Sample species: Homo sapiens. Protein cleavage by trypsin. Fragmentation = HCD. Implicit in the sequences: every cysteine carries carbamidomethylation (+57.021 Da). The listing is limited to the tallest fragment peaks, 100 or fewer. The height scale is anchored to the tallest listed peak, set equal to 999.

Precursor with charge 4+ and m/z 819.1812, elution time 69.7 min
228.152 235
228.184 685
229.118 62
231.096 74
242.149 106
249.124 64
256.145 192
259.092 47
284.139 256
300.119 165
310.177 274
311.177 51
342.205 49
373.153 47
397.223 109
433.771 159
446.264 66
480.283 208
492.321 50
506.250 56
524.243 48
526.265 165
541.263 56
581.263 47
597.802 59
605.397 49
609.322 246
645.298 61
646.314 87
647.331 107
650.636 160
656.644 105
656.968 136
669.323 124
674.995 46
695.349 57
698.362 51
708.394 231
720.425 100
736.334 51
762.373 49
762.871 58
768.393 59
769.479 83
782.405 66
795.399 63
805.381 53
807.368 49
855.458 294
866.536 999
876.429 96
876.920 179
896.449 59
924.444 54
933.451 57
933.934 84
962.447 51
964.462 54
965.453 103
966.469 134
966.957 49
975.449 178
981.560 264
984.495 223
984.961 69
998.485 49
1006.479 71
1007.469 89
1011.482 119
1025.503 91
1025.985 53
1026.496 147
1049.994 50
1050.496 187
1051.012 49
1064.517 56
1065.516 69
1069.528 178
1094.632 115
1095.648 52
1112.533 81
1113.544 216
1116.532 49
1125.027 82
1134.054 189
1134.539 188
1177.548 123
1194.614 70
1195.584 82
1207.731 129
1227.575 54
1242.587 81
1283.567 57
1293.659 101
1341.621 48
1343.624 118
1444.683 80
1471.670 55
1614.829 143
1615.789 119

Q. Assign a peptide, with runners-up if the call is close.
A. PWLEPTYHGIVTENDNTVLLDPPLIALDK (99%)

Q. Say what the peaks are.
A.
* 446.264 = y4
* 769.479 = y7
* 866.536 = y8
* 433.771 = y8²⁺
* 981.560 = y9
* 1094.632 = y10
* 1207.731 = y11
* 284.139 = b2
* 397.223 = b3
* 526.265 = b4
* 541.263 = b9²⁺
* 597.802 = b10²⁺
* 1293.659 = b11
* 647.331 = b11²⁺
* 762.373 = b13²⁺
* 876.920 = b15²⁺
* 933.934 = b16²⁺
* 1006.479 = b8-H2O
* 975.449 = b17-H2O²⁺
* 1195.584 = b21-H2O²⁺
* 256.145 = a2
* 342.205 = internal-LLD
* 492.321 = internal-PPLIA
* 605.397 = internal-PPLIAL
* 762.871 = b13²⁺ isotope

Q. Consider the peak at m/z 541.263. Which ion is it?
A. The peak at m/z 541.263 is b9²⁺: the first 9 residues (PWLEPTYHG), charge 2+.

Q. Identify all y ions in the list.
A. y4, y7, y8, y9, y10 and y11.

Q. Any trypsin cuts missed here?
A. Zero missed sites.